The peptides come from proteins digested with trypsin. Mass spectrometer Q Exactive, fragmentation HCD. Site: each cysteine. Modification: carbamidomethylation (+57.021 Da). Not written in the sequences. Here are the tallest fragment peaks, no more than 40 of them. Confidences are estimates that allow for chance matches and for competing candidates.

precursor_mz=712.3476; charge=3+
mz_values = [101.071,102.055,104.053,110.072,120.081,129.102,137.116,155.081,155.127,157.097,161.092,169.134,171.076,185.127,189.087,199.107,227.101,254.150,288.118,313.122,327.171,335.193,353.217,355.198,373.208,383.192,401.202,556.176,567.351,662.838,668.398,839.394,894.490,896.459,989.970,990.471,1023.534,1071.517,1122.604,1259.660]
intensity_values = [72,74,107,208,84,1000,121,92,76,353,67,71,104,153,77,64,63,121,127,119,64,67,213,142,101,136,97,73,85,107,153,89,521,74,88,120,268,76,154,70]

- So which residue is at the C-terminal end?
  Residue: arginine (R).

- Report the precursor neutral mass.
  Using (m/z − 1.00728) × 3, the mass is 2134.021 Da.

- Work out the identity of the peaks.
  {"a2": 129.102, "y8": 894.490, "b2": 157.097, "y9": 1023.534, "y3": 353.217, "immonium H": 110.072, "y10": 1122.604, "y6": 668.398, "y1": 185.127, "y17++ iso1": 990.471, "int. ST-H2O": 171.076, "y14++": 839.394, "y17++": 989.970, "y5": 567.351, "int. ST": 189.087, "immonium E": 102.055, "y11": 1259.660, "int. ST-CO": 161.092, "int. EP-CO": 199.107, "int. EP": 227.101}

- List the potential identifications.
  GVSTLCEEHVEPETTLPAR[Label:13C(6)15N(4)], probability 0.99

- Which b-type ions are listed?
  b2.